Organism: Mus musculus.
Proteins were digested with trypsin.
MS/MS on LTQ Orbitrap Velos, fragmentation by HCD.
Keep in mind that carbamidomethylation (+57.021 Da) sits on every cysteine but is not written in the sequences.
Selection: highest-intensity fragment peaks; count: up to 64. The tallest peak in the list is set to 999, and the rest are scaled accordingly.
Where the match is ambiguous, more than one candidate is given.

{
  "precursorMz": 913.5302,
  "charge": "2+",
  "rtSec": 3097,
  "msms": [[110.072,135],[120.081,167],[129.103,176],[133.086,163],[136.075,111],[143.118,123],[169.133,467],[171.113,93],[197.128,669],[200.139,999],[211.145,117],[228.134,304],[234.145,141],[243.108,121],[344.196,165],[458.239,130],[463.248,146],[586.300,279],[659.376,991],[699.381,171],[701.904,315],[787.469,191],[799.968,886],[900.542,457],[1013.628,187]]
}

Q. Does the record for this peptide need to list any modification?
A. Nope.

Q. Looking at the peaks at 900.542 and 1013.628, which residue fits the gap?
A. The two peaks differ by 113.086; this matches leucine or isoleucine (L/I), residue mass 113.084.

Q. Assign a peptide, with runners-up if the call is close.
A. NIPVFNQILKPVTQSK
Posterior probability: 0.99
Also possible: none close

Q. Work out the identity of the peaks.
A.
120.08: F immonium
129.10: y1-H2O+
169.13: internal-PV-CO
197.13: internal-PV
200.14: a2+
211.15: internal-IP
228.13: b2+
234.15: y2+
243.11: internal-NQ
344.20: y3-H2O+
458.24: internal-PVFN
463.25: y4+
586.30: internal-PVFNQ
659.38: y6+
699.38: internal-PVFNQI
701.90: y12++
787.47: y7+
799.97: y14++
900.54: y8+
1013.63: y9+

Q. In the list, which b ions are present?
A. b2.

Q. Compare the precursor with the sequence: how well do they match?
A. Calculated m/z: 913.5304; error: -0.2 ppm.